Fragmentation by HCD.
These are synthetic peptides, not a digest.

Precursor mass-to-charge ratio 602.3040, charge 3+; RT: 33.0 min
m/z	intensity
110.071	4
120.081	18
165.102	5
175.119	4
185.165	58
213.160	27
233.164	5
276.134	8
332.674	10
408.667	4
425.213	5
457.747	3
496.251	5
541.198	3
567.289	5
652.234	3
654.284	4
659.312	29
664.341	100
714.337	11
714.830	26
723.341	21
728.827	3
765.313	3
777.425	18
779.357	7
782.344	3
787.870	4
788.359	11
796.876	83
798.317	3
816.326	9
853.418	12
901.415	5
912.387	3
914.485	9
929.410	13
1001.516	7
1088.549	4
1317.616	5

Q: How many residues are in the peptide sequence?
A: The peptide has 16 residues.

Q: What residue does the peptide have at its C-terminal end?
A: Arginine [R].

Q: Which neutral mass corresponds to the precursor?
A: The value is 1803.890 Da, the product of (m/z − 1.00728) and 3.

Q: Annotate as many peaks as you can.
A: 664.341 y6, 796.876 y14 2+, 185.165 a2, 659.312 y12 2+, 213.160 b2, 714.830 y13-NH3 2+, 723.341 y13 2+, 777.425 y7, 120.081 Imm-F, 853.418 y15 2+, 788.359 y14-NH3 2+, 714.337 y13-H2O 2+, 332.674 y6 2+, 914.485 y8, 276.134 int FQ, 1001.516 y9, 567.289 y5, 425.213 y3, 496.251 y4, 1317.616 y12, 110.071 Imm-H, 1088.549 y10, 787.870 y14-H2O 2+, 175.119 y1, 457.747 y8 2+

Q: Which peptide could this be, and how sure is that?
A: VLFQDNSSHLPAASYR (99%)